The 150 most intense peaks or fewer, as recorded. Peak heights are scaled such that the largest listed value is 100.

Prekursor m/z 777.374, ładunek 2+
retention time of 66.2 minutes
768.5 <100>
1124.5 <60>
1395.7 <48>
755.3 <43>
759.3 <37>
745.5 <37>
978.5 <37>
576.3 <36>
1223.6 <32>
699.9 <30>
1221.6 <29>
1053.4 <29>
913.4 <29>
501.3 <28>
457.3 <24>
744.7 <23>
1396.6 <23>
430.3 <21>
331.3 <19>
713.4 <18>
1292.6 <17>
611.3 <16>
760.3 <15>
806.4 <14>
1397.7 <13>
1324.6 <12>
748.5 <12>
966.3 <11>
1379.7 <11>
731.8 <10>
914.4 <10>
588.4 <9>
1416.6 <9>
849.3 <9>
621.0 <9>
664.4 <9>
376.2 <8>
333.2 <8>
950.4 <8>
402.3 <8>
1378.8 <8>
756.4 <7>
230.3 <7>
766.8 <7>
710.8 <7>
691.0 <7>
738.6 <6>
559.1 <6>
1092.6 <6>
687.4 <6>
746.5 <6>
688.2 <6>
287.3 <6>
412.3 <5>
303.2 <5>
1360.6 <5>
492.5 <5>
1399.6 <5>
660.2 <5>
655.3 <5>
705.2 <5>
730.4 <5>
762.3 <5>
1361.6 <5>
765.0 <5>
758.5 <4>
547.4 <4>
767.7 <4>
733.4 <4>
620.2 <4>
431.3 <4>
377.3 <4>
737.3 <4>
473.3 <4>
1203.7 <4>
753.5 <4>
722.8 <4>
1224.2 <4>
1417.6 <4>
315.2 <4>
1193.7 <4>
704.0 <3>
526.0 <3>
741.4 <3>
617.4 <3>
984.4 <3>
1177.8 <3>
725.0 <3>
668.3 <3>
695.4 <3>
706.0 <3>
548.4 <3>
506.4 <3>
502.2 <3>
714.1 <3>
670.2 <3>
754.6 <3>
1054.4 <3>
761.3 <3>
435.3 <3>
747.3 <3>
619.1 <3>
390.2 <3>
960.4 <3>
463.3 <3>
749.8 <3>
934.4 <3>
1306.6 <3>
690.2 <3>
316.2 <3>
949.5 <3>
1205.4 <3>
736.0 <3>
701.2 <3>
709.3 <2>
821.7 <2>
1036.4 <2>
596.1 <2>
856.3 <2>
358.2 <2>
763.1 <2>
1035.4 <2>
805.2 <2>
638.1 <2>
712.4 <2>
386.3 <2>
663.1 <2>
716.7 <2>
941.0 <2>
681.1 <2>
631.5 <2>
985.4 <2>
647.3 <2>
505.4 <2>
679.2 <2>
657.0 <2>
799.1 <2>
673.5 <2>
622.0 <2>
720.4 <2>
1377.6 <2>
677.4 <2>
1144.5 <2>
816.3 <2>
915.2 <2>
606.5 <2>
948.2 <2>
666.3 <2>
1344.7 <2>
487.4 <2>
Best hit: [+229.1629]-TVASC[+57.0215]TENEASR
ID confidence: very strong
Mods: a TMT 6/10/11-plex tag on the N-terminus and carbamidomethylation on C5
Monoisotopic mass: 1552.7354 Da
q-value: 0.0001
Source protein: THO complex subunit 2 (Thoc2, A0A0G2K8V3)
Organism: Rattus norvegicus
Observed mass: 1552.733 Da
Cleavage: one end was not made by the enzyme
Order not shown by the fragments: none
Peak labels: y3 (333.2) | y5 (576.3) | y7 (806.4) | y8 (966.3) | y9 (1053.4) | y10 (1124.5) | y11 (1223.6) | b1 (331.3) | b2 (430.3) | b3 (501.3) | b4 (588.4) | b5 (748.5) | b6 (849.3) | b7 (978.5) | b8 (1092.6) | b9 (1221.6) | b10 (1292.6) | b11 (1379.7) | y3-18 (315.2) | y6-18 (687.4) | y9-17 (1036.4) | b2-18 (412.3) | b5-18 (730.4) | b7-18 (960.4) | a1 (303.2) | a2 (402.3) | a3 (473.3) | a5 (720.4) | precursor-18(2+) (768.5) | b2 isotope (431.3) | b3 isotope (502.2) | y9 isotope (1054.4)

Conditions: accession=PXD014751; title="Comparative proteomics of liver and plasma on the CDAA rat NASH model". Taxon: Rattus norvegicus. Protease: trypsin. Mass spectrometer Orbitrap Fusion Lumos, fragmentation CID. Fragments were measured at unit resolution, so match them within 0.5 m/z.